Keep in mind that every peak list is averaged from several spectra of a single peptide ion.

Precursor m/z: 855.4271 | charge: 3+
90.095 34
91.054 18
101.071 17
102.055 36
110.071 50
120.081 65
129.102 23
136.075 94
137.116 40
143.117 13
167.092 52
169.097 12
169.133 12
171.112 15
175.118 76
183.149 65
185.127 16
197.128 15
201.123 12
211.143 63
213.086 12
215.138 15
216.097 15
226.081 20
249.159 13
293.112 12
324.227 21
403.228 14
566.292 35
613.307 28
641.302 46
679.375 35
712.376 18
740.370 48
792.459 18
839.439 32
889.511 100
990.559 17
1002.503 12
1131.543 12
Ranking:
1. [Carbamidomethyl]-LFDAHVVYEAENETPLLYIDR, probability 0.65
2. LFDAH[Carbamidomethyl]VVYEAENETPLLYIDR, probability 0.30
Positional isomers that this scan does not fully resolve.
From protein: 3-isopropylmalate dehydratase large subunit (leuC, P0A6A6)
Protein positions: 9-29
Protein's organism: Escherichia coli
Ions assigned, assuming the first: {"889.51": "y7", "136.08": "imm. Y", "175.12": "y1", "183.15": "internal PL-CO", "120.08": "imm. F", "211.14": "internal PL", "110.07": "imm. H", "740.37": "b6", "641.30": "b5", "102.06": "imm. E", "679.38": "y5", "566.29": "y4", "839.44": "b7", "613.31": "a5", "324.23": "internal PLL", "712.38": "a6", "792.46": "y6", "990.56": "y8", "171.11": "b1", "403.23": "y3", "143.12": "a1", "1131.54": "b9", "1002.50": "b8", "293.11": "internal YE"}

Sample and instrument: The sample derives from Escherichia coli. For these spectra the fragmentation method was HCD.